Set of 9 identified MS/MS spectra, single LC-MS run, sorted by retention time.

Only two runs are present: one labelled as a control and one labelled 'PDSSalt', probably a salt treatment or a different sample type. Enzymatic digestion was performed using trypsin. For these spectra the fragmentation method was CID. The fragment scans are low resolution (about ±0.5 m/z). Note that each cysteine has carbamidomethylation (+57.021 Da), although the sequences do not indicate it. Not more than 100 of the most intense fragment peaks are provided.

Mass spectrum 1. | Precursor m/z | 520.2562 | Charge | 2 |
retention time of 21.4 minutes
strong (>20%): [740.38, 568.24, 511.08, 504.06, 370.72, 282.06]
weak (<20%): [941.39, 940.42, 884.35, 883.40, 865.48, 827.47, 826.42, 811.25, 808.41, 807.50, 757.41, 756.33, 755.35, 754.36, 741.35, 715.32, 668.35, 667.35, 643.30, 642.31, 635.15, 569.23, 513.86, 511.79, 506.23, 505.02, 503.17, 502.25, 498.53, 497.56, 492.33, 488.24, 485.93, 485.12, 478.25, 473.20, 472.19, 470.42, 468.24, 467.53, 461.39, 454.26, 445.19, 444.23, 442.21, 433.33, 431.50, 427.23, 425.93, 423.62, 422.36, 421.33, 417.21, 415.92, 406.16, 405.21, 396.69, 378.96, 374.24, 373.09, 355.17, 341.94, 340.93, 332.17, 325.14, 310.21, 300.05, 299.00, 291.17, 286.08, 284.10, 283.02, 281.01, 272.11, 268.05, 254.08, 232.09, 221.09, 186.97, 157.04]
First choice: VGESVYNSGK
Confidence in the match: near certain
Elemental formula: C44H70N12O17; Mass error: -0.3 ppm; Backbone bonds with an ion: 6 of 9
Ions assigned: b3 286.08; b4 373.09; y4 405.21; y4 M+1 406.16; y8^2 442.21; b5-18 454.26; b5 472.19; b5 M+1 473.20; precursor-18^2 511.08; y5 568.24; y5 M+1 569.23; b6 635.15; y6 667.35; y6 M+1 668.35; y7 754.36; y7 M+1 755.35; y8 883.40; y8 M+1 884.35; y9 940.42; y9 M+1 941.39

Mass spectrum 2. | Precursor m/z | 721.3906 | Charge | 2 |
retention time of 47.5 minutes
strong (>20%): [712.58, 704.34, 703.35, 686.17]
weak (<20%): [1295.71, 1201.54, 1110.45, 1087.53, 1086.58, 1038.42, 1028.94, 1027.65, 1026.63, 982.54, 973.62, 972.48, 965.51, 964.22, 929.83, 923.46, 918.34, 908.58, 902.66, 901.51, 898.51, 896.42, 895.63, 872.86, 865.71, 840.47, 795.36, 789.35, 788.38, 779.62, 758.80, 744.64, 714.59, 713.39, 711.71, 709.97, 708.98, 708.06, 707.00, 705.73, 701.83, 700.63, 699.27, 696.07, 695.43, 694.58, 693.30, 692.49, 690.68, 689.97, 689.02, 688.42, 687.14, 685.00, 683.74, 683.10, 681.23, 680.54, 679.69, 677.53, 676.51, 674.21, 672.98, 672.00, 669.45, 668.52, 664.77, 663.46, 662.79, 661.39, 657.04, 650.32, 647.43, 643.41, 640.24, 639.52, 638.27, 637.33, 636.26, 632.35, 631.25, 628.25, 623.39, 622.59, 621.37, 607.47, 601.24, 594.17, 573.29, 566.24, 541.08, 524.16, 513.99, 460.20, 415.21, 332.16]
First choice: GNIANAINTIQANK
Confidence in the match: very likely
Elemental formula: C60H104N20O21; Mass error: -1.3 ppm; Backbone bonds with an ion: 8 of 13
Ions assigned: y3 332.16; y4 460.20; b6-17 524.16; y5 573.29; precursor-18^2 712.58; y7 788.38; y7 M+1 789.35; y8 901.51; y8 M+1 902.66; b10-17 965.51; y9 972.48; y9 M+1 973.62; b10 982.54; y10 1086.58; y10 M+1 1087.53; b11 1110.45; b13 1295.71

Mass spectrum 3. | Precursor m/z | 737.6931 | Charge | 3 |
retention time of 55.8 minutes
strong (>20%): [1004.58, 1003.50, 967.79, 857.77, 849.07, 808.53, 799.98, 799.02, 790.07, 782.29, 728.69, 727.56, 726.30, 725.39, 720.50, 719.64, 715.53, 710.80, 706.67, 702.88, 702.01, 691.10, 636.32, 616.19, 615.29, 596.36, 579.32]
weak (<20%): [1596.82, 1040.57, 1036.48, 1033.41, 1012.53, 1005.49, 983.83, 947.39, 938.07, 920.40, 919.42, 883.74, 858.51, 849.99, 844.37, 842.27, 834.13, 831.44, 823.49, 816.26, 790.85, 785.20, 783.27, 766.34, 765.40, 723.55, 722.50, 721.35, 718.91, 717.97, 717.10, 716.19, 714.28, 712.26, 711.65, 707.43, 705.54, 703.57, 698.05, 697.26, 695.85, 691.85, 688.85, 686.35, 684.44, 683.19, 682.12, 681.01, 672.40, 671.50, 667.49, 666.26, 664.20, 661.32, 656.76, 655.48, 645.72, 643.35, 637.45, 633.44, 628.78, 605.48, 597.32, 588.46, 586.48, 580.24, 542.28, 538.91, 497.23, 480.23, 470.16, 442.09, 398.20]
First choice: LLGNVVWSNGPENSEPAEGNK
Confidence in the match: very likely
Elemental formula: C95H147N27O34; Mass error: -1.3 ppm; Backbone bonds with an ion: 8 of 20
Ions assigned: b4 398.20; b5-17 480.23; b5 497.23; b6-17 579.32; b6-17 M+1 580.24; y11^2 586.48; b6 596.36; y6 615.29; y6 M+1 616.19; b13^2 691.10; y14^2 715.53; b14-18^2 725.39; b7-17 765.40; b7 782.29; b7 M+1 783.27; b15-18^2 790.07; b15^2 799.02; y15^2 808.53; y8 831.44; y16^2 857.77; b18^2 947.39; b10 1040.57; b15 1596.82

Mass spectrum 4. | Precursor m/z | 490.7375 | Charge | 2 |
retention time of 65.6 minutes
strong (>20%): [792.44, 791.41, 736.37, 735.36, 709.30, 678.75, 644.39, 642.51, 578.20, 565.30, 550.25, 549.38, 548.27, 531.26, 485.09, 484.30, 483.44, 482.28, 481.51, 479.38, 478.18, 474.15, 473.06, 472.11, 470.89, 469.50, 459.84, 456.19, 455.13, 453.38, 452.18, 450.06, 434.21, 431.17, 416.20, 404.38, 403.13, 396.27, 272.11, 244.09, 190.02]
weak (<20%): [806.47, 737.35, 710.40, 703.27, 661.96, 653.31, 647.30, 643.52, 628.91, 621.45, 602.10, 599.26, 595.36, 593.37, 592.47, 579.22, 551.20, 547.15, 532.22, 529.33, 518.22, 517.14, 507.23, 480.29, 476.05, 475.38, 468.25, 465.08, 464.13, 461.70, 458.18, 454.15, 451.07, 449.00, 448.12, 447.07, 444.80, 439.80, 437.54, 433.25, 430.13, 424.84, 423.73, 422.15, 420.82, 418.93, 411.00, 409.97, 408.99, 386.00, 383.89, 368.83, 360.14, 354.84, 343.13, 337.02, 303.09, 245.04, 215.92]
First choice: [Acetyl]-M[Oxidation]FLGAMPR
Confidence in the match: near certain
Elemental formula: C43H69N11O11S2; Mass error: -1.5 ppm; Backbone bonds with an ion: 6 of 7
Ions assigned: b1 190.02; y2 272.11; b2 337.02; y7^2 396.27; y3 403.13; a3 422.15; b3 450.06; b3 M+1 451.07; y4 474.15; precursor-18^2 481.51; b4 507.23; y5 531.26; y5 M+1 532.22; b5 578.20; b5 M+1 579.22; y6 644.39; b6 709.30; b6 M+1 710.40; y7 791.41; y7 M+1 792.44

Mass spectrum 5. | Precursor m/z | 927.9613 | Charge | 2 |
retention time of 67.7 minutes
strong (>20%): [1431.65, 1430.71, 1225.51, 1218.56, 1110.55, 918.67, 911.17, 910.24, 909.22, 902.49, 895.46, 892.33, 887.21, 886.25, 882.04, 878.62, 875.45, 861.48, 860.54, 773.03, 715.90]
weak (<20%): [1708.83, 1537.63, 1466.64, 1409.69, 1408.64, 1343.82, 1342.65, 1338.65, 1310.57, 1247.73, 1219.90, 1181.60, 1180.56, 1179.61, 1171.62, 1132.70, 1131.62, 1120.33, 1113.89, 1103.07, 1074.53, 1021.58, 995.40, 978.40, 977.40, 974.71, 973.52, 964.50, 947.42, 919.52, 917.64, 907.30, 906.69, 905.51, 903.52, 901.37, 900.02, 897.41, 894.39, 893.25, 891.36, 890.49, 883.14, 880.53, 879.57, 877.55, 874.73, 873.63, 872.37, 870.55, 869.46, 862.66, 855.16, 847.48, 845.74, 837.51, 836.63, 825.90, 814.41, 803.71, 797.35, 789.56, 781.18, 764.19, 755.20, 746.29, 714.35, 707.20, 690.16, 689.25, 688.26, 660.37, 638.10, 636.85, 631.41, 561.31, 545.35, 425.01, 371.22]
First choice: FYNPDSGTISLDGVEIK
Confidence in the match: near certain
Elemental formula: C83H127N19O29; Mass error: +1.8 ppm; Backbone bonds with an ion: 11 of 16
Ions assigned: y3-18 371.22; b3 425.01; y5 545.35; y6 660.37; b6-17 707.20; y14^2 715.90; b7-17 764.19; y15^2 773.03; b7 781.18; y8 860.54; y8 M+1 861.48; precursor-18^2 918.67; y9 973.52; y9 M+1 974.71; b9-18 977.40; b9-17 978.40; b9 995.40; y10 1074.53; y11 1131.62; y11 M+1 1132.70; y12 1218.56; b12 1310.57; y14 1430.71; y14 M+1 1431.65; b14 1466.64; b16 1708.83

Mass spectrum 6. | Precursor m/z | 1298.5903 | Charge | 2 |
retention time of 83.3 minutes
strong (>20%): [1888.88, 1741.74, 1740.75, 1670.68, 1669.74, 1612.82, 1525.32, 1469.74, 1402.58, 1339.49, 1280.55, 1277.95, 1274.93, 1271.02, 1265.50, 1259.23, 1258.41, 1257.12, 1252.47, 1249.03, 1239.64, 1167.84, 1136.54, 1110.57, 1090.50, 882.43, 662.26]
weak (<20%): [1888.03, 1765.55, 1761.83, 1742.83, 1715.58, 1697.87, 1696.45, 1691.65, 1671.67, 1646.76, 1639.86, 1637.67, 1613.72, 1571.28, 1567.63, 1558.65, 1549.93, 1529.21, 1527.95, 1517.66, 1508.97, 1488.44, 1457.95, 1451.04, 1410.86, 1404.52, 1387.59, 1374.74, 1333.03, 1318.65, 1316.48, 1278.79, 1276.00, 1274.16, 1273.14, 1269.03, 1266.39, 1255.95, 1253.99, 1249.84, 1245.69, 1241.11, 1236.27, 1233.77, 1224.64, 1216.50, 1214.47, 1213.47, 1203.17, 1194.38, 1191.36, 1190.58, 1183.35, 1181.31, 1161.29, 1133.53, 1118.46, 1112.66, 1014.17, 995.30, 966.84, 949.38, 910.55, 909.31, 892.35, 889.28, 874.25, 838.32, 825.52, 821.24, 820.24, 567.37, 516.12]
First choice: TNSDGSFFAGPLYEDIGYEVEASK
Confidence in the match: near certain
Elemental formula: C116H166N26O42; Mass error: +0.3 ppm; Backbone bonds with an ion: 11 of 23
Ions assigned: y6 662.26; y7 825.52; b8-18 838.32; y8 882.43; b9-18 909.31; y9 995.30; y10 1110.57; b12 1194.38; y11 1239.64; b13-18 1339.49; y12 1402.58; y14 1612.82; y14 M+1 1613.72; y15 1669.74; y15 M+1 1670.68; y16 1740.75; y16 M+1 1741.74; y17 1888.03

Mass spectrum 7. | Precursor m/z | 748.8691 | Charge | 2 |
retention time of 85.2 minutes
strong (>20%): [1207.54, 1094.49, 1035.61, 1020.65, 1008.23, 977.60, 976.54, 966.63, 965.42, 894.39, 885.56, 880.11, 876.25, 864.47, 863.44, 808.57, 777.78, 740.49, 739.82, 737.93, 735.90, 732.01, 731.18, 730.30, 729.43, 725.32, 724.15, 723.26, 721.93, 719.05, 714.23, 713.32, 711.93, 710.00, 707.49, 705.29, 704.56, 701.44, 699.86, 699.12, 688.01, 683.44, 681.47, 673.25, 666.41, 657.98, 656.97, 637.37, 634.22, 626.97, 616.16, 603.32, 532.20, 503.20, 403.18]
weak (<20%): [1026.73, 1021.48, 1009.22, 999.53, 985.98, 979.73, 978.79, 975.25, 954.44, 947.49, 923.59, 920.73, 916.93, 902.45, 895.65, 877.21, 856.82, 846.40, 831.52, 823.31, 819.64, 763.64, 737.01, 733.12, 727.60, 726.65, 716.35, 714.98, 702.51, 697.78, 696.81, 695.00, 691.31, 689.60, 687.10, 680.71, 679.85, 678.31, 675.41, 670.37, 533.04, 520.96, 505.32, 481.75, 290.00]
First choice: EDFELIFAELDR
Confidence in the match: near certain
Elemental formula: C68H101N15O23; Mass error: +2.8 ppm; Backbone bonds with an ion: 7 of 11
Ions assigned: y2 290.00; y3 403.18; b4-18 503.20; y4 532.20; y4 M+1 533.04; y5 603.32; b5-18 616.16; y10^2 626.97; b5 634.22; precursor-18^2 739.82; y7-17 846.40; y7 863.44; y7 M+1 864.47; b7 894.39; b8 965.42; y8 976.54; y8 M+1 977.60; b9 1094.49; b10 1207.54

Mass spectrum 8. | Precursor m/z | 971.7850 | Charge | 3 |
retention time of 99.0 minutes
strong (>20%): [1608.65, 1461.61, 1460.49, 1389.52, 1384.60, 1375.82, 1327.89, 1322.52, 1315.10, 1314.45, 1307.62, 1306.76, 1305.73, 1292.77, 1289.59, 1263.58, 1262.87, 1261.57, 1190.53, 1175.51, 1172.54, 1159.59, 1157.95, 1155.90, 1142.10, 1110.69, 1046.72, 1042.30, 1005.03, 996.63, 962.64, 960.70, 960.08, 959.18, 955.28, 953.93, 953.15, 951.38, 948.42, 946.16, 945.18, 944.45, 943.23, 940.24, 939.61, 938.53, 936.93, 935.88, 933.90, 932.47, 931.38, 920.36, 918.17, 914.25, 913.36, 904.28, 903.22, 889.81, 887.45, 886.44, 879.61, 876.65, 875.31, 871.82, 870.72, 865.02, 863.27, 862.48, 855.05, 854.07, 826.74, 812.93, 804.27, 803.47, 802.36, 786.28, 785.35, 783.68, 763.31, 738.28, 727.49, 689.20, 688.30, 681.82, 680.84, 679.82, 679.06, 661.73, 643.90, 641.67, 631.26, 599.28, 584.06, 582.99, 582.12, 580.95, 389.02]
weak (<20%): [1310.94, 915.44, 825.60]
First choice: GVEPSEFEDTVAQAFFDLENGNQELK
Confidence in the match: near certain
Elemental formula: C128H189N31O47; Mass error: -0.7 ppm; Backbone bonds with an ion: 17 of 25
Ions assigned: b6 599.28; y5 631.26; y6 688.30; y6 M+1 689.20; y12^2 727.49; y13^2 763.31; y7-17 785.35; y7 802.36; y7 M+1 803.47; y14^2 826.74; y15^2 862.48; b8 875.31; y8 931.38; y8 M+1 932.47; b17^2 935.88; y17^2 962.64; b21^2 1142.10; y20^2 1157.95; y10 1159.59; b11 1190.53; b12 1261.57; b23^2 1262.87; y23^2 1315.10; b24^2 1327.89; b25^2 1384.60; b13 1389.52

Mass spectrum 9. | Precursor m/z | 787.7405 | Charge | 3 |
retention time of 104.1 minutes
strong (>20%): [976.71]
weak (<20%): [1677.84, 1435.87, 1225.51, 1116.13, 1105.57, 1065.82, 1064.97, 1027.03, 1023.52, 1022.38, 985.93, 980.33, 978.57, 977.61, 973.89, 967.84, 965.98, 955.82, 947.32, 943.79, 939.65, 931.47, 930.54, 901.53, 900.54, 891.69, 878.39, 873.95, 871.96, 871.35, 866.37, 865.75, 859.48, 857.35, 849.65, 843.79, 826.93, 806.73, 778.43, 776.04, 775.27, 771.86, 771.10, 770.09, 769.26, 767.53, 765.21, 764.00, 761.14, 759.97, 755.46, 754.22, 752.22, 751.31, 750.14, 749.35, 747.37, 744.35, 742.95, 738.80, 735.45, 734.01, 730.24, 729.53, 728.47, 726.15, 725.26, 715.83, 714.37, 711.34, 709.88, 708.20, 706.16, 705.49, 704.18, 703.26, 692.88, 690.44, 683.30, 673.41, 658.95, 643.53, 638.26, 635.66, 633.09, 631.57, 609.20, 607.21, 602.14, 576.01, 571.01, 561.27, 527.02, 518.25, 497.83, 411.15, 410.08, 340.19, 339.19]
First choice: [Gln->pyro-Glu]-QLNAPLEEVDPEIADIIELEK
Confidence in the match: near certain
Elemental formula: C105H169N23O38; Mass error: -0.1 ppm; Backbone bonds with an ion: 8 of 20
Ions assigned: b3 339.19; b4 410.08; b4 M+1 411.15; y4 518.25; y12^2 692.88; b7 749.35; y7 859.48; b8 878.39; y8 930.54; y8 M+1 931.47; y17^2 976.71